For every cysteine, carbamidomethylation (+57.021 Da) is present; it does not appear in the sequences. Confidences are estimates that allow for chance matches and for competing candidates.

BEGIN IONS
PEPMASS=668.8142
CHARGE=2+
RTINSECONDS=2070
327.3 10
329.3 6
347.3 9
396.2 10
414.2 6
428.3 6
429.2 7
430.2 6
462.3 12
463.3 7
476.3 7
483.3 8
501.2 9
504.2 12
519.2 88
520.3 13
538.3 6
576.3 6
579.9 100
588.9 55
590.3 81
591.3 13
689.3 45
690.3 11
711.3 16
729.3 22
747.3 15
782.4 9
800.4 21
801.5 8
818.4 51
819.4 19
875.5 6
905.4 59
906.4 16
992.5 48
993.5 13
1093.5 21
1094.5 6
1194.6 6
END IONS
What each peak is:
y3 +EAK: 347.3
y4 +D: 462.3
y6 +AG: 590.3
y7 +V: 689.3
y8 +E: 818.4
y9 +S: 905.4
y10 +S: 992.5
y11 +T: 1093.5
y12 +T: 1194.6
b8: 747.3
b10 +AG: 875.5
y3-H2O: 329.3
y11-H2O 2+: 538.3
y12-H2O 2+: 588.9
b4-H2O: 327.3
b5-H2O: 414.2
b8-H2O: 729.3
b6-H2O or y5-H2O: 501.2
y5 or b6: 519.2
b9-H2O or y8-H2O: 800.4
y6 iso1: 591.3
y7 iso1: 690.3
y8 iso1: 819.4
y9 iso1: 906.4
y10 iso1: 993.5
y11 iso1: 1094.5
Plausible peptides:
- AATTSSEVAGDEAK (high)
Mods: none | Formula: C53H89N15O25 | Error: -1.2 ppm | Cleavages seen: 9 of 13 | Protein's organism: Bdellovibrio bacteriovorus

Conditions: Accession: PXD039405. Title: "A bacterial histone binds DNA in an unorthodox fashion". Recorded for this sample: organism: Bdellovibrio bacteriovorus; material: cells; extract: sucrose gradient top fraction (soluble cytosolic proteins); method: LTQ Orbitrap Velos, CID, 120 min stepped gradient. The proteins were cleaved with trypsin. For these spectra the fragmentation method was CID. Fragment m/z values are accurate only to about 0.5.